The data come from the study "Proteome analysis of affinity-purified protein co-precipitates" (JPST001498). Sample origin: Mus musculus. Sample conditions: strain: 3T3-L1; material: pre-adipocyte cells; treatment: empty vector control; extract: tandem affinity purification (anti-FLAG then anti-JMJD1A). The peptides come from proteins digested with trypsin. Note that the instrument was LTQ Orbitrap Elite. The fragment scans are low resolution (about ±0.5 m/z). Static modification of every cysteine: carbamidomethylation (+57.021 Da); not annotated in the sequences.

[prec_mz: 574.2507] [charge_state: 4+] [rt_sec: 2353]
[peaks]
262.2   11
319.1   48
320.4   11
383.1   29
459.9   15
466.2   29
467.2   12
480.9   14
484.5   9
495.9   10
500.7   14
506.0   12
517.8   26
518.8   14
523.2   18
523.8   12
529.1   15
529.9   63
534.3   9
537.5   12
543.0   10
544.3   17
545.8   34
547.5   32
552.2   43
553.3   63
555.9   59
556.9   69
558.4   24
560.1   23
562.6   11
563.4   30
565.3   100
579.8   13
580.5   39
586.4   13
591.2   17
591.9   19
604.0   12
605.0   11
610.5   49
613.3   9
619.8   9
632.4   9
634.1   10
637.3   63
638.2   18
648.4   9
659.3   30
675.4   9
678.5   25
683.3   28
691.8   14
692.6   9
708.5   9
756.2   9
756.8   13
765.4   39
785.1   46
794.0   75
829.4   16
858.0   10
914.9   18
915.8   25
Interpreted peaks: {"262.2": "y(2) +SR", "319.1": "y(3) +G", "466.2": "y(4) +F", "523.2": "y(5) +G", "580.5": "y(6) +G", "637.3": "y(7) +G", "765.4": "y(9) +GA", "534.3": "b(12)++", "591.2": "b(14)++ +GG", "619.8": "b(15)++ +G", "648.4": "b(16)++ +G", "691.8": "b(17)++ +S", "794.0": "b(19)++ +FG", "829.4": "b(20)++ +A", "858.0": "b(21)++ +G", "914.9": "b(23)++ +GG", "659.3": "b(8)-NH3", "467.2": "y(4) iso1", "638.2": "y(7) iso1"}
Assignment: SGGGGGRFSSCGGGGGSFGAGGGFGSR [confident, 99%]
Modified residues: only the fixed ones | Chemical formula: C92H136N34O34S | Error: +2.5 ppm | Share of listed intensity explained: 31% | Taxon: Homo sapiens | Order not shown by the fragments: S1-G12, S26-R27